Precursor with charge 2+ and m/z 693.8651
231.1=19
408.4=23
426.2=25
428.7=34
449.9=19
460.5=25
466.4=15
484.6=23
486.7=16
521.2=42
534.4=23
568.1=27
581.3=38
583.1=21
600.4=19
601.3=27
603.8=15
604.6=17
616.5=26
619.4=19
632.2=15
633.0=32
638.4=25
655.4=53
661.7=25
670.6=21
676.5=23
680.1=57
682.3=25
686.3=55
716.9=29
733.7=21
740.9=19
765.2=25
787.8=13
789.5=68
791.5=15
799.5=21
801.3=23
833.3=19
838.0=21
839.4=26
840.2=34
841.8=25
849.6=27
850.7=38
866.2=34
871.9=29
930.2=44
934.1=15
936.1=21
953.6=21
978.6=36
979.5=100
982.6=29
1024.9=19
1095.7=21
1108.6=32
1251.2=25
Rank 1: GAYIYNALIEFI, probability 0.90
Mods: none | Calculated monoisotopic mass: 1385.7231 Da | Precursor error: -5.4 ppm | Protein's organism: Homo sapiens | Measured neutral mass: 1385.716 Da | Specificity: one end was not made by the enzyme
Peak identities: 408.4: y3, 521.2: y4, 568.1: b5, 682.3: b6, 801.3: y7-H2O, 866.2: b8, 979.5: b9, 982.6: y8, 1095.7: y9, 1108.6: b10

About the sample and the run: The sample derives from Homo sapiens. The sample: strain: PC-3; material: cells; health: lung adenocarcinoma. Proteins were digested with trypsin. Mass spectrometer LTQ Orbitrap, fragmentation CID. Fragment masses are of low resolution, good to about 0.5 m/z.